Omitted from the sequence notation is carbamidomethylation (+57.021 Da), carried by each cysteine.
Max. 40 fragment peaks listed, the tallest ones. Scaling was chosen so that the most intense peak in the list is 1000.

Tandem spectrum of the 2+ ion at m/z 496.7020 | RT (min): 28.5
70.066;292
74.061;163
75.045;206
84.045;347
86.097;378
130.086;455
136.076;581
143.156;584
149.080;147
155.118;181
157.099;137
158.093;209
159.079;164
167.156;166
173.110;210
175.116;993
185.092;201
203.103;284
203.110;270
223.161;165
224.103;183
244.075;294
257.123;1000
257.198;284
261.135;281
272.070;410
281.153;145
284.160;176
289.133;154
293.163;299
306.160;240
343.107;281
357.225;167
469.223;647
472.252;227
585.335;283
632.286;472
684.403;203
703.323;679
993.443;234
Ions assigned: 175.116 y1; 306.160 y2; 469.223 y3; 632.286 y4; 703.323 y5; 158.093 y1-NH3; 289.133 y2-NH3; 272.070 b2-H2O; 343.107 b3-H2O; 84.045 immonium E-H2O; 136.076 immonium Y
Peptide: ECAYYMR
Match confidence: confident, 99%
Modifications: only the fixed ones; Molecular formula: C42H61N11O13S2; Monoisotopic mass: 991.3892 Da; Matched intensity: 39%; Bonds covered: 5 of 6; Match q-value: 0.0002; Stretches of unproven order: E1-C2

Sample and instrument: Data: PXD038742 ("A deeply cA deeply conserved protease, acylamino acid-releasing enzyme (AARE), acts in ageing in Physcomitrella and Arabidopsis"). The study examines the role of acylamino acid-releasing enzymes (AARE), proteases acting on oxidized proteins, in plant ageing in the moss Physcomitrella and in Arabidopsis. Proteomics here covers immunoprecipitations of Citrine-tagged PpAARE isoforms from Physcomitrella protonema to identify the tagged protein and its interaction partners, including other AARE isoforms. Sample conditions: organism: Physcomitrella patens. The proteins underwent trypsin digestion. Mass spectrometer: Q Exactive.